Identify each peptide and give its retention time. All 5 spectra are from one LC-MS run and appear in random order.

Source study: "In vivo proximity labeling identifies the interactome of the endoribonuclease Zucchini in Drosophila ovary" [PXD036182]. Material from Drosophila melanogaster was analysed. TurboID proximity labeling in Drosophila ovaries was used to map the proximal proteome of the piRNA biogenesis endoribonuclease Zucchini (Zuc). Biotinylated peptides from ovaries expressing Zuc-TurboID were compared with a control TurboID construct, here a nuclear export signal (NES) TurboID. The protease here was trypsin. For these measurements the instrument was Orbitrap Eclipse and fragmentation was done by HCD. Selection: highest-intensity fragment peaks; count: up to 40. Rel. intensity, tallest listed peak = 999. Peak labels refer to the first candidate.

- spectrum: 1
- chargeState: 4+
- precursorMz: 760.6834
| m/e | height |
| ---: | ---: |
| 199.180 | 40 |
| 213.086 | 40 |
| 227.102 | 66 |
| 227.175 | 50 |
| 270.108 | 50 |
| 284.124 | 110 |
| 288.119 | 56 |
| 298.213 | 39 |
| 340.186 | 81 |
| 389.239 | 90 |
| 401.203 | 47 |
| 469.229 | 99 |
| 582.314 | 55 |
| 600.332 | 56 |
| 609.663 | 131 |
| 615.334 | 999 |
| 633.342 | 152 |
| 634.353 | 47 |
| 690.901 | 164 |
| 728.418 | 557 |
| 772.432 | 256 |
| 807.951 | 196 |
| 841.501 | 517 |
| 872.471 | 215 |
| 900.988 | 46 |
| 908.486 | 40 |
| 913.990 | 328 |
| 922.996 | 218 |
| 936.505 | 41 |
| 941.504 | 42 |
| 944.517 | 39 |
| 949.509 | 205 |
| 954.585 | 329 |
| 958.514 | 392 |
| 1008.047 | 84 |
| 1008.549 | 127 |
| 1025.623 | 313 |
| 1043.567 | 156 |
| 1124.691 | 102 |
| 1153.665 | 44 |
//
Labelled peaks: 389.24 [y3+ +LEK]; 615.33 [y5+ +PE]; 728.42 [y6+ +L]; 841.50 [y7+ +L]; 954.59 [y8+ +L]; 1025.62 [y9+ +A]; 1124.69 [y10+ +V]; 288.12 [b3+ +DTA]; 401.20 [b4+ +L]; 600.33 [b6+ +KA]; 1153.67 [b11+]; 634.35 [b12++ +N]; 690.90 [b13++ +L]; 772.43 [b14++ +Y]; 807.95 [b15++ +A]; 872.47 [b16++ +E]; 923.00 [b17++ +T]; 958.51 [b18++ +A]; 1008.05 [b19++ +V]; 1043.57 [b20++ +A]; 270.11 [b3-H2O+]; 913.99 [b17-H2O++]; 949.51 [b18-H2O++]; 199.18 [internal-LL-CO]; 227.10 [internal-PE]; 227.18 [internal-LL]; 298.21 [internal-ALL]; 340.19 [internal-LPE]; 469.23 [internal-PELE]; 1008.55 [b19++ iso1]
Likeliest peptide: DTALKAGQRIVNLYAETAVALLLPELEK
How sure: firm, 99%
Retention time: 97.1 min

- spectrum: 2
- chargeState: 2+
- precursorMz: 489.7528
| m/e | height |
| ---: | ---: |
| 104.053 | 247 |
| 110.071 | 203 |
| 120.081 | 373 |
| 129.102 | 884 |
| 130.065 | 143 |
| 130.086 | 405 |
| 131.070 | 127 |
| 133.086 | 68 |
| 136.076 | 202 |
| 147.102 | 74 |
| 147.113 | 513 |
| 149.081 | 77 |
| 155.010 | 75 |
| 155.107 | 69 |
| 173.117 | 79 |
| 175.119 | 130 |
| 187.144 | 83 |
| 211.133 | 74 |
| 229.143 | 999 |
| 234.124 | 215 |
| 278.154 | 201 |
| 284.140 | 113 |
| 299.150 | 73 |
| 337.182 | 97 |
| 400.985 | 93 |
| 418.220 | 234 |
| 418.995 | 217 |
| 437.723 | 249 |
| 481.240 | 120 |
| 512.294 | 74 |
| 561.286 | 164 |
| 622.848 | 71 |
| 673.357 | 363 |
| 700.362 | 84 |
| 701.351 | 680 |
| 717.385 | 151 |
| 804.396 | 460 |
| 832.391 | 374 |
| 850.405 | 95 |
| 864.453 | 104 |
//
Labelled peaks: 147.11 [y1+ +K]; 278.15 [y2+ +M]; 561.29 [y4+ +PW]; 717.39 [y5+ +R]; 864.45 [y6+ +F]; 418.22 [b3+ +NFR]; 701.35 [b5+ +PW]; 832.39 [b6+ +M]; 129.10 [y1-H2O+]; 130.09 [y1-NH3+]; 700.36 [y5-NH3+]; 234.12 [a2+]; 673.36 [a5+]; 804.40 [a6+]; 481.24 [p-NH3++]; 284.14 [internal-PW]; 104.05 [M immonium]; 120.08 [F immonium]
Likeliest peptide: NFRPWMK
How sure: firm, 99%
Retention time: 19.3 min

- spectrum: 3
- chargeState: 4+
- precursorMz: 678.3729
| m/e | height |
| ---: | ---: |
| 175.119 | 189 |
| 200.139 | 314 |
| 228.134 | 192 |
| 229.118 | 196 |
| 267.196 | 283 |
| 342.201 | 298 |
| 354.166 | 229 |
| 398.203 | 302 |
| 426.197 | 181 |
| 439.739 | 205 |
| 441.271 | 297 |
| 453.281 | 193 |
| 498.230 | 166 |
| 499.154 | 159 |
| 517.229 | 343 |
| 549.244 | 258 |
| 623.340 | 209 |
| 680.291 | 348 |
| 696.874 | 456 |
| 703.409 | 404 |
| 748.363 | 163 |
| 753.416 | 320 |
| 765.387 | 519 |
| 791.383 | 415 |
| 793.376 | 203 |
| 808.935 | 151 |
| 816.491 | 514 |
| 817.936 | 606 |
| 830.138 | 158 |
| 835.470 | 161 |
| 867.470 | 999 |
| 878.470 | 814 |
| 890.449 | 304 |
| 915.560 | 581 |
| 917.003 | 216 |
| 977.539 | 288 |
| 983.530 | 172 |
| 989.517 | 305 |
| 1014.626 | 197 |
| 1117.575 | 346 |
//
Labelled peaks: 175.12 [y1+ +R]; 549.24 [y4+ +MNE]; 791.38 [y6+ +NK]; 890.45 [y7+ +V]; 989.52 [y8+ +V]; 1117.58 [y9+ +Q]; 623.34 [y10++ +K]; 696.87 [y11++ +F]; 753.42 [y12++ +I]; 817.94 [y13++ +E]; 867.47 [y14++ +V]; 917.00 [y15++ +V]; 426.20 [b4+]; 765.39 [b7+ +KPN]; 878.47 [b8+ +I]; 439.74 [b8++]; 977.54 [b9+ +V]; 808.94 [y13-H2O++]; 748.36 [b7-NH3+]; 398.20 [a4+]; 200.14 [internal-NI-CO]; 228.13 [internal-NI]; 229.12 [internal-VE]; 342.20 [internal-VEI]; 441.27 [internal-IVVE]; 453.28 [internal-NIKP]
Likeliest peptide: (-17.03)-QSNIKPNIVVEIFKQVVNKMNER
How sure: firm, 99%
Retention time: 85.1 min

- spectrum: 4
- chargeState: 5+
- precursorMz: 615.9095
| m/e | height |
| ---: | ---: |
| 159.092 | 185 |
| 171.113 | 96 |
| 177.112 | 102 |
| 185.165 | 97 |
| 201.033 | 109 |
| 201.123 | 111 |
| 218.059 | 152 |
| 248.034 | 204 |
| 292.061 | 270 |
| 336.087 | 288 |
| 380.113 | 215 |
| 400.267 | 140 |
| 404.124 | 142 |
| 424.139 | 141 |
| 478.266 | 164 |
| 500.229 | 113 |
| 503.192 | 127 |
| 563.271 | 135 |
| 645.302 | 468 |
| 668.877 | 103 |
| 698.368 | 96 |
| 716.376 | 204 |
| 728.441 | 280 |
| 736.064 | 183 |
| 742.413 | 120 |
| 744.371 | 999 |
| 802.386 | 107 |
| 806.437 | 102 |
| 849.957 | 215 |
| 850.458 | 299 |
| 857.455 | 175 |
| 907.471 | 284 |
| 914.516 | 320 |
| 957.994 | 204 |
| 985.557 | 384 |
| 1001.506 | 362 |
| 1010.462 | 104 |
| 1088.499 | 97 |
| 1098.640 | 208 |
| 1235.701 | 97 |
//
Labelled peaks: 400.27 [y3+ +PRK]; 728.44 [y6+ +INT]; 914.52 [y7+ +W]; 985.56 [y8+ +A]; 1098.64 [y9+ +L]; 1235.70 [y10+ +H]; 668.88 [y11++ +T]; 742.41 [y12++ +F]; 806.44 [y13++ +Q]; 849.96 [y14++ +S]; 907.47 [y15++ +D]; 957.99 [y16++ +T]; 1001.51 [y17++ +S]; 645.30 [b5+]; 744.37 [b6+ +V]; 857.46 [b7+ +I]; 716.38 [a6+]; 171.11 [internal-IG]; 218.06 [internal-GC(+57.02)]; 404.12 [internal-NC(+57.02)E]; 503.19 [internal-NC(+57.02)EV]; 159.09 [W immonium]; 850.46 [y14++ iso1]
Likeliest peptide: KINC(+57.02)EVIGC(+57.02)STDSQFTHLAWINTPRK
How sure: firm, 99%
Retention time: 36.9 min

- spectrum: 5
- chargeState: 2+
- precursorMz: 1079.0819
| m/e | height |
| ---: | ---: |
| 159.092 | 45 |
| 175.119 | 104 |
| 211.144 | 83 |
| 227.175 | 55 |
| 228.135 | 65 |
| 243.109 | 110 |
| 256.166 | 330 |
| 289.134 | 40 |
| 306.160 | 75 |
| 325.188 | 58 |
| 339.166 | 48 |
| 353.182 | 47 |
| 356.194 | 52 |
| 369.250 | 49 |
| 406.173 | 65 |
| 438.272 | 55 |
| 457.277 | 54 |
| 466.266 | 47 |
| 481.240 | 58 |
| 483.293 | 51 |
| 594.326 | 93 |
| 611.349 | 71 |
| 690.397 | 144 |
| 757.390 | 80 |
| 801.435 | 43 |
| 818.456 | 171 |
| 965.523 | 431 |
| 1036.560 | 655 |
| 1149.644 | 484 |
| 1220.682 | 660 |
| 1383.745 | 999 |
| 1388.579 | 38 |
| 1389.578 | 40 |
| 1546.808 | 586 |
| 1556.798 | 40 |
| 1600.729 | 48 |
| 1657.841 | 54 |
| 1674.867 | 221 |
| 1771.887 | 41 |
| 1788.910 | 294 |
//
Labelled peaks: 175.12 [y1+ +R]; 306.16 [y2+ +M]; 690.40 [y6+]; 818.46 [y7+ +Q]; 965.52 [y8+ +F]; 1036.56 [y9+ +A]; 1149.64 [y10+ +L]; 1220.68 [y11+ +A]; 1383.75 [y12+ +Y]; 1546.81 [y13+ +Y]; 1674.87 [y14+ +Q]; 1788.91 [y15+ +N]; 256.17 [b3+ +AAL]; 369.25 [b4+ +L]; 483.29 [b5+ +N]; 611.35 [b6+ +Q]; 289.13 [y2-NH3+]; 801.44 [y7-NH3+]; 1657.84 [y14-NH3+]; 1771.89 [y15-NH3+]; 466.27 [b5-NH3+]; 594.33 [b6-NH3+]; 757.39 [b7-NH3+]; 227.18 [internal-LL]; 228.14 [internal-LN]; 243.11 [internal-NQ]; 356.19 [internal-LNQ]; 406.17 [internal-NQY]
Likeliest peptide: AALLNQYYALAFQGTLIMR
How sure: firm, 99%
Retention time: 72.5 min